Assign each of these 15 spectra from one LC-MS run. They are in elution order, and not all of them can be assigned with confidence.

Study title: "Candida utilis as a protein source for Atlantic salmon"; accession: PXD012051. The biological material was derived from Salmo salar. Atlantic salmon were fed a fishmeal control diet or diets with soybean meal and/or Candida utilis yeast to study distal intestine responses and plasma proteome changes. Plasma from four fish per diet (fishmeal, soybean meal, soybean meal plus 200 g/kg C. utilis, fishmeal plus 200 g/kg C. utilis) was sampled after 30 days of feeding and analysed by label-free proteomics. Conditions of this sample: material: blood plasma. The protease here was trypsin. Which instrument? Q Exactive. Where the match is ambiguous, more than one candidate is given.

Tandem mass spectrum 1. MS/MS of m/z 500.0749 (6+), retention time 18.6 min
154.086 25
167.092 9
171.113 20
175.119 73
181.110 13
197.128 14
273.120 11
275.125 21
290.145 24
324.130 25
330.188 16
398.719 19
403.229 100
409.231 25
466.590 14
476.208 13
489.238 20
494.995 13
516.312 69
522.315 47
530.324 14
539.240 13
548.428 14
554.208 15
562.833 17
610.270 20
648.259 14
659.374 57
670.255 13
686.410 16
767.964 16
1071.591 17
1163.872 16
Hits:
1. VGEHNMQVKEGTEHDHAVAEHHIHPR as its M+1 isotope (confidence 55%)
Precursor neutral mass: 2994.406 Da (M+1 peak)
Explained peaks: y1+ 175.119; y3+ 409.231; y4+ 522.315; y5+ 659.374; y5++ 330.188; y6++ 398.719; b16+++ 610.270; internal-GEH 324.130

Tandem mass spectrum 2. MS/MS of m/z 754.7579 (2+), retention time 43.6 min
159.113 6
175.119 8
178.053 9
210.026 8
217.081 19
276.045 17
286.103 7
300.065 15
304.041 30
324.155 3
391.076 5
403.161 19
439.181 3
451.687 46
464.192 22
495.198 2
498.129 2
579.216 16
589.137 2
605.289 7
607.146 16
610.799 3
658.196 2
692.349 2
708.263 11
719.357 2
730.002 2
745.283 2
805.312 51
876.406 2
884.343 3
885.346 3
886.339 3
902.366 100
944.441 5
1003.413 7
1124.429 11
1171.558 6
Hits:
1. C(pyrocam)C(cam)SDTPPEDC(cam)ER (confidence 90%)
PTMs: cyclised carbamidomethylation on C1, carbamidomethylation on C2 and carbamidomethylation on C10; Bond coverage: 9 of 11; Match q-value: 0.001; Precursor neutral mass: 1507.501 Da
Explained peaks: y1+ 175.119; y3+ 464.192; y4+ 579.216; y5+ 708.263; y6+ 805.312; y6++ 403.161; y7+ 902.366; y7++ 451.687; y8+ 1003.413; b2+ 304.041; b3+ 391.076; b5+ 607.146; y7-NH3+ 885.346; b5-H2O+ 589.137; a2+ 276.045; internal-DT 217.081; internal-PPE 324.155; internal-PPED 439.181

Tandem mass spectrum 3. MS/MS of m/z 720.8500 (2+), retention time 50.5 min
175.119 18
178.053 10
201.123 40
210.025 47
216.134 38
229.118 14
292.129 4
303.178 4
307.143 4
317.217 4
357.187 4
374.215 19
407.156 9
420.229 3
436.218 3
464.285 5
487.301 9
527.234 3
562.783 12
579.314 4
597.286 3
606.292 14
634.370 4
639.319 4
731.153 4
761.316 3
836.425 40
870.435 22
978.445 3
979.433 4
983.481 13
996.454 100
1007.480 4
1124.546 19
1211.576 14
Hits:
1. DLSKC(cam)DSFIAQR as its M+1 isotope (confidence 99%)
PTMs: carbamidomethylation on C5; Bond coverage: 9 of 11; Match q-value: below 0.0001; Precursor neutral mass: 1439.685 Da (M+1 peak)
Explained peaks: y1+ 175.119; y2+ 303.178; y3+ 374.215; y4+ 487.301; y5+ 634.370; y7+ 836.425; y8+ 996.454; y9+ 1124.546; y9++ 562.783; y10+ 1211.576; y10++ 606.292; b2+ 229.118; y3-NH3+ 357.187; y8-H2O+ 978.445; y8-NH3+ 979.433; y10-H2O++ 597.286; a2+ 201.123; internal-SK 216.134

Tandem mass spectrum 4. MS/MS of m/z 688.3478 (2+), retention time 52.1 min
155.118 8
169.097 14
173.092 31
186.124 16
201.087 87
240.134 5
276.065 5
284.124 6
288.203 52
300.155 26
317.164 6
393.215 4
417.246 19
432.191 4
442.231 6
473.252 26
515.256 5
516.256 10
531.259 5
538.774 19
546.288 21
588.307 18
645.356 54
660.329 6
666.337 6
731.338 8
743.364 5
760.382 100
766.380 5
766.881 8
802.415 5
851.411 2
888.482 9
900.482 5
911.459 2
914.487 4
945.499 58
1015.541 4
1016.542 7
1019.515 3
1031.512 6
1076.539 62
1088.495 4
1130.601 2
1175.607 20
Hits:
1. AEVMK(cam)DVEELR (confidence 75%)
Precursor neutral mass: 1374.681 Da
Explained peaks: y2+ 288.203; y3+ 417.246; y4+ 546.288; y5+ 645.356; y6+ 760.382; y7+ 945.499; y7++ 473.252; y8+ 1076.539; y8++ 538.774; y9+ 1175.607; y9++ 588.307; b2+ 201.087; b3+ 300.155; b6+ 731.338; b9+ 1088.495; a2+ 173.092; internal-MK(cam) 317.164; internal-MK(cam)D 432.191; internal-VMK(cam)D 531.259

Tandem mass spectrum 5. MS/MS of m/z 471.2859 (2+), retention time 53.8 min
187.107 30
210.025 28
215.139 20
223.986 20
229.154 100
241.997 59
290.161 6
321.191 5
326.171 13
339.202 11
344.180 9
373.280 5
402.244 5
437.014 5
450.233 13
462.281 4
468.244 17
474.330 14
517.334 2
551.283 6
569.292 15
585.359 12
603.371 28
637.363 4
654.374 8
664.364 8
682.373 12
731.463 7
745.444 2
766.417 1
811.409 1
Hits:
1. LN(-nh3)KETLLK (confidence 75%)
Precursor neutral mass: 940.557 Da
Explained peaks: y3+ 373.280; y4+ 474.330; y5+ 603.371; y6+ 731.463; b3+ 339.202; b4+ 468.244; b5+ 569.292; b6+ 682.373; y4-NH3++ 229.154; y5-H2O+ 585.359; b3-H2O+ 321.191; b4-H2O+ 450.233; b5-H2O+ 551.283; b6-H2O+ 664.364; precursor-H2O++ 462.281; internal-TL 215.139; internal-ETL-H2O 326.171; internal-ETL 344.180

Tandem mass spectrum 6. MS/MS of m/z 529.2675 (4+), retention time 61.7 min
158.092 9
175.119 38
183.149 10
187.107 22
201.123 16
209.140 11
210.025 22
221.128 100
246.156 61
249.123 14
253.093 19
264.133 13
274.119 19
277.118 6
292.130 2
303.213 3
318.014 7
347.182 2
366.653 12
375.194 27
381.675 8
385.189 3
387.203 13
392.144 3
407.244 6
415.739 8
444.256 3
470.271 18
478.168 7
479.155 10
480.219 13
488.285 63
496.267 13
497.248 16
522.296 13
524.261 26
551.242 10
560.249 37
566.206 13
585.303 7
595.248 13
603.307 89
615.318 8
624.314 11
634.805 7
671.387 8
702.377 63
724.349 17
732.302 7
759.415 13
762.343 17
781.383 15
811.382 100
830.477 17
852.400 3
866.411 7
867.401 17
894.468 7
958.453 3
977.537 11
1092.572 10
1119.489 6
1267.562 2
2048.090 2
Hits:
1. QYLHVQDHDFKVDLEAR as its M+1 isotope (confidence 99%)
PTMs: none; Bond coverage: 11 of 16; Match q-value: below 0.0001; Precursor neutral mass: 2113.041 Da (M+1 peak)
Explained peaks: y1+ 175.119; y2+ 246.156; y3+ 375.194; y4+ 488.285; y5+ 603.307; y6+ 702.377; y7+ 830.477; y7++ 415.739; y8+ 977.537; y9+ 1092.572; y10++ 615.318; b2+ 292.130; y1-NH3+ 158.092; y4-H2O+ 470.271; y5-H2O+ 585.303; b2-H2O+ 274.119; b3-H2O+ 387.203; b4-H2O+ 524.261; b5-NH3+ 624.314; b7-H2O+ 866.411; b7-NH3+ 867.401; b9-NH3+ 1119.489; b9-NH3++ 560.249; a2+ 264.133; internal-DH 253.093; internal-HVQD 480.219

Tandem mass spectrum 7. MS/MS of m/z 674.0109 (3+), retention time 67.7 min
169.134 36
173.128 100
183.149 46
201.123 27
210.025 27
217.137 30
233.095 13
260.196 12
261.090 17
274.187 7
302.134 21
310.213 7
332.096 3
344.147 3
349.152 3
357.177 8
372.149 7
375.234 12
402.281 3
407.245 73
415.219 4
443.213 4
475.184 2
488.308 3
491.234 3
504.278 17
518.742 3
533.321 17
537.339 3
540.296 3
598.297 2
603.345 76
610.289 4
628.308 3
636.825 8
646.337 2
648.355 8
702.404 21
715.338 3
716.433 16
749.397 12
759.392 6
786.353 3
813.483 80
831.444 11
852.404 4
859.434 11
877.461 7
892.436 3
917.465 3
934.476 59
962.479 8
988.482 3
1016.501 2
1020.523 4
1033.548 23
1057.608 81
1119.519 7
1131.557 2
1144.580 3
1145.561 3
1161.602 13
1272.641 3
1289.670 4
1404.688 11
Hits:
1. TVSDVLDQQVGQTDMKVR as its M+1 isotope (confidence 99%)
PTMs: none; Bond coverage: 13 of 17; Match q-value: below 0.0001; Precursor neutral mass: 2019.011 Da (M+1 peak)
Explained peaks: y2+ 274.187; y3+ 402.281; y4+ 533.321; y5+ 648.355; y6+ 749.397; y7+ 877.461; y8+ 934.476; y9+ 1033.548; y10+ 1161.602; y11+ 1289.670; y12+ 1404.688; y13++ 759.392; b2+ 201.123; y10-NH3+ 1144.580; y11-NH3+ 1272.641; y11-NH3++ 636.825; a2+ 173.128; internal-VSD 302.134; internal-LDQ 357.177; internal-DQQ 372.149; internal-SDVL 415.219; internal-DVLD 443.213

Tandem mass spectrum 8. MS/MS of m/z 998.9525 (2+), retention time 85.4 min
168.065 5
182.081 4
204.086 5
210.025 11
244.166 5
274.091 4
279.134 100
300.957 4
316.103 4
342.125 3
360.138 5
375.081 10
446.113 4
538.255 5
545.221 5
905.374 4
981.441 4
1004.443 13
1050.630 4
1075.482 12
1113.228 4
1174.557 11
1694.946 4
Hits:
1. C(cam)KGLEMDAVAVTEEGQPY (confidence 90%)
PTMs: carbamidomethylation on C1; Bond coverage: 6 of 17; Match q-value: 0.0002; Precursor neutral mass: 1995.890 Da; Cleavage: one end was not made by the enzyme
Explained peaks: y1+ 182.081; y2+ 279.134; b8+ 905.374; b9+ 1004.443; b10+ 1075.482; b10++ 538.255; b11+ 1174.557; internal-TEE 360.138

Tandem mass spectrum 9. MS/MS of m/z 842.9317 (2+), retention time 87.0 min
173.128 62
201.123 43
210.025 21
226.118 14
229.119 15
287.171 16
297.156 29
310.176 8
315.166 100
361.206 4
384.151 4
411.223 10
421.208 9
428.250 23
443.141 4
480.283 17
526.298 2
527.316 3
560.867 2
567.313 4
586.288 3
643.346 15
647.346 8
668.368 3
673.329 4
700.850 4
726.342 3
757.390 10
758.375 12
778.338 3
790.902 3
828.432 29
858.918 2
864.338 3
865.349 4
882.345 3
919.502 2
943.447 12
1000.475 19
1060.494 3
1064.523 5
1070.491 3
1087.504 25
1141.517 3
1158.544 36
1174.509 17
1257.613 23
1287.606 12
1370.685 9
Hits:
1. NSLLVASGN(deam)ANYGYLK (confidence 90%)
2. NSLLVASGNAN(deam)YGYLK (confidence 5%)
PTMs: deamidation on N9; Bond coverage: 10 of 15; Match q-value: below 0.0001; Precursor neutral mass: 1683.849 Da
Explained peaks, taking the likeliest candidate: y4+ 480.283; y5+ 643.346; y6+ 757.390; y7+ 828.432; y8+ 943.447; y9+ 1000.475; y10+ 1087.504; y11+ 1158.544; y12+ 1257.613; y13+ 1370.685; b3+ 315.166; b4+ 428.250; b5+ 527.316; y10-NH3+ 1070.491; y11-NH3+ 1141.517; b3-H2O+ 297.156; b4-NH3+ 411.223; b7-NH3+ 668.368; a3+ 287.171; internal-SL-CO 173.128; internal-SL 201.123

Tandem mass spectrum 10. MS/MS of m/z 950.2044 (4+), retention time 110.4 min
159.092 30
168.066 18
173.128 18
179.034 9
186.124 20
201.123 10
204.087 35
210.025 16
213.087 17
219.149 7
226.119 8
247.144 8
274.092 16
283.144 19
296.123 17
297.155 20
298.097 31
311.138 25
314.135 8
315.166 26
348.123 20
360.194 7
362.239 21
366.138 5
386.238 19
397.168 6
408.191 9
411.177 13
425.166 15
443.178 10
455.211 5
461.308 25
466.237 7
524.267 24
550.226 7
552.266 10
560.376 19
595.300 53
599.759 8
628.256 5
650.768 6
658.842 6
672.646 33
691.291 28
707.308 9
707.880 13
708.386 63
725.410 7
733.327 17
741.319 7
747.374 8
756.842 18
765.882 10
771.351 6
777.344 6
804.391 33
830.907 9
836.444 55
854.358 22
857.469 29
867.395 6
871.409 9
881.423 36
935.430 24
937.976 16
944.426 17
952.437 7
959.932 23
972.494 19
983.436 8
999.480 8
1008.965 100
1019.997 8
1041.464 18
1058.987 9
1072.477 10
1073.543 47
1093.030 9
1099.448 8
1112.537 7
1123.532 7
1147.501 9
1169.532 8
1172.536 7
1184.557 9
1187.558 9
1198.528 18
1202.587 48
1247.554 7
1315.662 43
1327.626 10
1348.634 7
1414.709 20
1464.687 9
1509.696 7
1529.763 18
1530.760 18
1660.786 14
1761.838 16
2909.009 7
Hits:
1. LSNVNQM(ox)EHGETGVVFYLTMDVLETDC(cam)HVVSKK as its M+2 isotope (confidence 90%)
2. LSNVNQMEH(ox)GETGVVFYLTMDVLETDC(cam)HVVSKK as its M+2 isotope (confidence 5%)
PTMs: oxidation on M7 and carbamidomethylation on C27; Bond coverage: 18 of 32; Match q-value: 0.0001; Precursor neutral mass: 3796.788 Da (M+2 peak)
Explained peaks, taking the likeliest candidate: y3+ 362.239; y4+ 461.308; y5+ 560.376; y7+ 857.469; y8+ 972.494; y9+ 1073.543; y10+ 1202.587; y11+ 1315.662; y12++ 707.880; y13+ 1529.763; y14+ 1660.786; y14++ 830.907; y15+ 1761.838; y15++ 881.423; y16++ 937.976; y18++ 1093.030; b2+ 201.123; b3+ 315.166; b13++ 707.308; b14++ 756.842; y10-H2O+ 1184.557; b3-H2O+ 297.155; b16-NH3++ 871.409; b17-H2O++ 952.437; b18-H2O++ 1008.965; a2+ 173.128; internal-TMD 348.123; y12++ isotope 708.386; y13+ isotope 1530.760

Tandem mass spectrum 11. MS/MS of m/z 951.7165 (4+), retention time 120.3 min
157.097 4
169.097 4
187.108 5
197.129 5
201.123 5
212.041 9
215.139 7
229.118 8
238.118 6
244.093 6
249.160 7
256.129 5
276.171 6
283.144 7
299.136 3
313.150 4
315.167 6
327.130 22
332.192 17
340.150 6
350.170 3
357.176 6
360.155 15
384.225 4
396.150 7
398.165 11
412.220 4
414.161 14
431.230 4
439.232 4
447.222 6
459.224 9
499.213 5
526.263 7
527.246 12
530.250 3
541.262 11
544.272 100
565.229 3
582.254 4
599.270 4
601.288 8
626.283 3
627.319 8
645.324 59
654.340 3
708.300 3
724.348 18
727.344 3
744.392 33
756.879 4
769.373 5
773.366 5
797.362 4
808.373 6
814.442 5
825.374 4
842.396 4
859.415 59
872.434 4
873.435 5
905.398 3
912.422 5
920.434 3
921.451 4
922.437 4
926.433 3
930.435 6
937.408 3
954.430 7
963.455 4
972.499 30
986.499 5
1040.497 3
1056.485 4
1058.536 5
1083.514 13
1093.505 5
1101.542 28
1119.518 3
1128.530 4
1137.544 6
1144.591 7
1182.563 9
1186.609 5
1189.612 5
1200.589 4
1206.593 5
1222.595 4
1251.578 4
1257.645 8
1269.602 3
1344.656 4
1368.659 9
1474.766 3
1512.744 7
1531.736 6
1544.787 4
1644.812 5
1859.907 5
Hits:
1. YFKPGMPFDVSVYITNP(ox)DNSPASGVEIDVTPDNAK as its M+3 isotope (confidence 85%)
PTMs: oxidation on P17; Bond coverage: 22 of 34; Precursor neutral mass: 3802.837 Da (M+3 peak)
Explained peaks: y3+ 332.192; y4+ 447.222; y5+ 544.272; y6+ 645.324; y7+ 744.392; y8+ 859.415; y9+ 972.499; y10+ 1101.542; y11+ 1200.589; y12+ 1257.645; y13+ 1344.656; y15+ 1512.744; y15++ 756.879; b3+ 439.232; b6+ 724.348; b9+ 1083.514; b10+ 1182.563; b11+ 1269.602; b12+ 1368.659; b13+ 1531.736; b14+ 1644.812; b15++ 873.435; b16+ 1859.907; y2-NH3+ 201.123; y3-NH3+ 315.167; y5-H2O+ 526.263; y5-NH3+ 527.246; y6-H2O+ 627.319; y8-NH3+ 842.396; b11-H2O+ 1251.578; b16-H2O++ 921.451; a2+ 283.144; internal-GV 157.097; internal-PA 169.097; internal-VS 187.108; internal-IT-H2O 197.129; internal-IT 215.139; internal-VE 229.118; internal-SPA-H2O 238.118; internal-SPA 256.129; internal-FK 276.171; internal-NSP 299.136; internal-PASG 313.150; internal-PDN 327.130; internal-SVY 350.170; internal-PFD 360.155; internal-PDNA 398.165; internal-PASGV 412.220; internal-DNSP 414.161; internal-PFDV 459.224; internal-PASGVE 541.262

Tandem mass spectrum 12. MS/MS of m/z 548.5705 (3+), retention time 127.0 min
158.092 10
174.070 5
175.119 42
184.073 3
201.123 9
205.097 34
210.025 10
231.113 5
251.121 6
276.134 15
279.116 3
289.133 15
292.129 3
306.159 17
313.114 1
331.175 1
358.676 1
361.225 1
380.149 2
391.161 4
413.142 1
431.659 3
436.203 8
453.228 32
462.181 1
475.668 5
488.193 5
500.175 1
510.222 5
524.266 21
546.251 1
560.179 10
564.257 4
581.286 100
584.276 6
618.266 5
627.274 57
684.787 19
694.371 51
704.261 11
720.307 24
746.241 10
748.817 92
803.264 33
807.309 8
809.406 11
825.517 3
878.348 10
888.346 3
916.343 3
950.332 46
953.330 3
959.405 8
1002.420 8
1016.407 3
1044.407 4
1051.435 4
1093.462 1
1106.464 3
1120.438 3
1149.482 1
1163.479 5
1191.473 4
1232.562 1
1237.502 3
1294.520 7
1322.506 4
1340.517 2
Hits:
1. FGADSFGMDLGAFMR and a sodium ion in place of a proton (+21.982 Da), position not fixed by the fragments (confidence 90%)
Precursor neutral mass: 1642.690 Da
Explained peaks: y1+ 175.119; y2+ 306.159; y3+ 453.228; y4+ 524.266; y5+ 581.286; y6+ 694.371; y12++ 684.787; y13++ 720.307; y14++ 748.817; b2+ 205.097; b3+ 276.134; b4+ 413.142; b5+ 500.175; b7+ 704.261; b9+ 950.332; b11+ 1120.438; b12+ 1191.473; y1-NH3+ 158.092; y2-NH3+ 289.133; y3-NH3+ 436.203; y5-NH3+ 564.257; a12+ 1163.479; internal-FM-CO 251.121; internal-FM 279.116; internal-SFG 292.129

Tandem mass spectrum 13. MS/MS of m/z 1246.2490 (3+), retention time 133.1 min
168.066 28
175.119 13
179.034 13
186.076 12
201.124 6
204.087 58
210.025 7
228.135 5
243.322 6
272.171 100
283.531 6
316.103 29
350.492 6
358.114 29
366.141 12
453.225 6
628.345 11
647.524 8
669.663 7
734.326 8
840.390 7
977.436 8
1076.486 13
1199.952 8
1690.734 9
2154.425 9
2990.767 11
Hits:
1. YGGDADAGELREDILDINSEADLNLFEGDIAGDPR as its M+1 isotope (confidence 55%)
Precursor neutral mass: 3735.725 Da (M+1 peak)
Explained peaks: y1+ 175.119; y2+ 272.171; y6+ 628.345; y10+ 1076.486; b16+ 1690.734

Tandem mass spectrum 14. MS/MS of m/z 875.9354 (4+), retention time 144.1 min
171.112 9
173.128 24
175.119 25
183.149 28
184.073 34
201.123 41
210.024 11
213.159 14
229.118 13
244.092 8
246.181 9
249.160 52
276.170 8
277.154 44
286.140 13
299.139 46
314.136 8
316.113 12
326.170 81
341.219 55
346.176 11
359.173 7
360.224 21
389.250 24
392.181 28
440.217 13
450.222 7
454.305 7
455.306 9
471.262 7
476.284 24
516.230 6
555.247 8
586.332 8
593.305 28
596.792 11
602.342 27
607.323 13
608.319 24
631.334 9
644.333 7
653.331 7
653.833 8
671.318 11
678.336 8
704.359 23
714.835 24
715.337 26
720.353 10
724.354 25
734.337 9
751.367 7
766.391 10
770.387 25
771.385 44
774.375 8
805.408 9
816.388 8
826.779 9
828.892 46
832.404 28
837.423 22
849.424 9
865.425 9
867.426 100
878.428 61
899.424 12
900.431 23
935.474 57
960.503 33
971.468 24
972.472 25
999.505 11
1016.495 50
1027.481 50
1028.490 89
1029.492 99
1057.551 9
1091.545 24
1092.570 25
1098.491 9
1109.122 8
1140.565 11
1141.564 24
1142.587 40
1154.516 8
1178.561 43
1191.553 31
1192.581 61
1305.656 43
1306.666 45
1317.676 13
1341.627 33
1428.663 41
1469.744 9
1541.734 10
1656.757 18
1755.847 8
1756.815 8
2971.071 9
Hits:
1. FKLAEDYPIDLYYLVDLSYSMKDDLENVK as its M+1 isotope (confidence 99%)
PTMs: none; Bond coverage: 20 of 28; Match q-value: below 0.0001; Precursor neutral mass: 3499.712 Da (M+1 peak)
Explained peaks: y2+ 246.181; y3+ 360.224; y5+ 602.342; y7+ 832.404; y8+ 960.503; y9+ 1091.545; y10+ 1178.561; y11+ 1341.627; y11++ 671.318; y12+ 1428.663; y12++ 714.835; y13+ 1541.734; y13++ 771.385; y14+ 1656.757; y14++ 828.892; y15+ 1755.847; y15++ 878.428; y17++ 1016.495; b2+ 276.170; b3+ 389.250; b6+ 704.359; b7+ 867.426; b10+ 1192.581; b10++ 596.792; b11+ 1305.656; b11++ 653.331; b13++ 816.388; y4-H2O+ 471.262; b7-H2O+ 849.424; b11-H2O++ 644.333; b16-NH3++ 971.468; internal-AED 316.113; internal-PID 326.170; internal-DLY 392.181; internal-LYY 440.217; internal-DLYY 555.247; b11++ isotope 653.833; y12++ isotope 715.337; b11+ isotope 1306.666

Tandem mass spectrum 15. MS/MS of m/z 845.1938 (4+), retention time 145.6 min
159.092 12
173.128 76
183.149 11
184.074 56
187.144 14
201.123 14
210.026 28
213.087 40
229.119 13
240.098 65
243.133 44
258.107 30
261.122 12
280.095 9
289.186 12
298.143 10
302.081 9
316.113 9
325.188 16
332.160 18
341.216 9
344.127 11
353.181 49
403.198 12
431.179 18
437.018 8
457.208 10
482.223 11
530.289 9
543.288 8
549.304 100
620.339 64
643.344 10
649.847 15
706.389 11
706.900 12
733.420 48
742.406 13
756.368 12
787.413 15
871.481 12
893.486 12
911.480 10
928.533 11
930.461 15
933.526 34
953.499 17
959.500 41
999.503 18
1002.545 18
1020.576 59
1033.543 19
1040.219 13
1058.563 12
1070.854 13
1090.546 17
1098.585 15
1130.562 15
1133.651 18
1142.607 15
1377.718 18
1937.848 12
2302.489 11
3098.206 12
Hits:
1. EQLEATAEDLRTTLEGKIDELSSLIAPYAAK as its M+2 isotope (confidence 90%)
PTMs: none; Bond coverage: 10 of 30; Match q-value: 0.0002; Precursor neutral mass: 3376.746 Da (M+2 peak)
Explained peaks: y3+ 289.186; y5+ 549.304; y6+ 620.339; y7+ 733.420; y9+ 933.526; y10+ 1020.576; y11+ 1133.651; y13+ 1377.718; y27+++ 959.500; y29+++ 1040.219; b2+ 258.107; y2-NH3+ 201.123; b2-H2O+ 240.098; b3-H2O+ 353.181; b4-H2O+ 482.223; internal-DL 229.119; internal-LE 243.133; internal-PY 261.122; internal-AED 316.113; internal-APY 332.160; internal-APYA 403.198